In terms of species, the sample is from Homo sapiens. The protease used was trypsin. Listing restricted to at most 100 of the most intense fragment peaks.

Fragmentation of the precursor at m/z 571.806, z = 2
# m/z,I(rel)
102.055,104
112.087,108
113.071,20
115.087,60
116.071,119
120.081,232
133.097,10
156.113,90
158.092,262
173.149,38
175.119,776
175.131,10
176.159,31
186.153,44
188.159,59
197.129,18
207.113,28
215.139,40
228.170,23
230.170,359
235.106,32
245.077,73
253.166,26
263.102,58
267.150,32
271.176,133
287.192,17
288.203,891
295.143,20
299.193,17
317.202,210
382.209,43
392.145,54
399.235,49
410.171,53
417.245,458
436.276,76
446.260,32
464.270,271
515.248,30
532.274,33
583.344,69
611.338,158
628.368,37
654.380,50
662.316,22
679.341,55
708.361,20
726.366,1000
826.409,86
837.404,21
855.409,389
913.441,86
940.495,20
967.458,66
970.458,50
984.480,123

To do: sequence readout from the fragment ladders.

The 2+ precursor ion, m/z 571.806, has neutral mass 1141.597 Da.

The y series is read from the C-terminus and starts from water plus a proton (19.018):
y1 175.119: +156.101 = R
y2 288.203: +113.084 = L/I
y3 417.245: +129.042 = E
y4 532.274: +115.029 = D
y5 679.341: +147.067 = F
y6 826.409: +147.068 = F
How far from the last y ion to MH+? 316.20 = S with the terminal +229.16

b ladder, starting at 1.007 for a proton, read from the N-terminus:
b1 317.202: +316.195 = S with the terminal +229.16
b2 464.270: +147.068 = F
b3 611.338: +147.068 = F
b4 726.366: +115.028 = D
b5 855.409: +129.043 = E
Gap between the last b ion and the whole peptide (MH+, less water): 269.19 = a gap (could be L/I + R, in either order)

Matched peptide: (tmt)-SFFDELR. Calculated mass: 1141.597 Da. The steps do not tell L from I, so the letters chosen there are not shown by the ladders.

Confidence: firm
Fragment ions:
imm. E	102.055
imm. R-NH3	112.087
imm. F	120.081
y1-NH3	158.092
y1	175.119
intact tag	230.170
FD-CO internal	235.106
DE internal	245.077
FD internal	263.102
FF-CO internal	267.150
y2-NH3	271.176
y2	288.203
FF internal	295.143
b1	317.202
FDE internal	392.145
y3-H2O	399.235
FFD internal	410.171
y3	417.245
a2	436.276
b2-H2O	446.260
b2	464.270
y4-NH3	515.248
y4	532.274
a3	583.344
b3	611.338
y5-NH3	662.316
y5	679.341
b4-H2O	708.361
b4	726.366
y6	826.409
b5-H2O	837.404
b5	855.409